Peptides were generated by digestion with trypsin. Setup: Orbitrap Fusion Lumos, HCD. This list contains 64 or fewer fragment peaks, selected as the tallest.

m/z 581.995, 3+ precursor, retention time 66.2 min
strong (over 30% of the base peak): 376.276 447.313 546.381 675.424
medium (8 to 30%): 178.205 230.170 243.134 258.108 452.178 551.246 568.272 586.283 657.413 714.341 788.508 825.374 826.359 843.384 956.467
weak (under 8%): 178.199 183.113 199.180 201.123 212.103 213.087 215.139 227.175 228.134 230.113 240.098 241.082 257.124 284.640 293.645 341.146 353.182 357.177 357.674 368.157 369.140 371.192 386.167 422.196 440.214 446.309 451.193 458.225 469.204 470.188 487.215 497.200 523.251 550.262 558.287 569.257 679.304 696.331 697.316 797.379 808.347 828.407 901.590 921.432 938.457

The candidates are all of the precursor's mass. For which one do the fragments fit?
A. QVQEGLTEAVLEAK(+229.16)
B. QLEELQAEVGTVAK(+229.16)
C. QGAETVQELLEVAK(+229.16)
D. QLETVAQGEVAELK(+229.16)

Selected: C, QGAETVQELLEVAK(+229.16).

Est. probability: 99%
Assigned peaks:
447.313,y2
546.381,y3
376.276,y1
675.424,y4
843.384,b8
825.374,b8-H2O
788.508,y5
568.272,b6-H2O
258.108,internal QE
826.359,b8-NH3
586.283,b6
243.134,internal EL
230.170,cleaved tag
956.467,b9
714.341,b7
657.413,y4-H2O
696.331,b7-H2O
469.204,b5-H2O
938.457,b9-H2O
470.188,b5-NH3
487.215,b5
386.167,b4
201.123,internal TV
215.139,internal EL-CO
183.113,internal TV-H2O
569.257,b6-NH3
368.157,b4-H2O
199.180,internal LL-CO
369.140,b4-NH3
458.225,internal ETVQ
371.192,internal QEL
697.316,b7-NH3
240.098,b3-NH3
227.175,internal LL
228.134,internal VQ
257.124,b3
353.182,internal QEL-H2O
558.287,a6
901.590,y6
357.177,internal VQE
230.113,internal QE-CO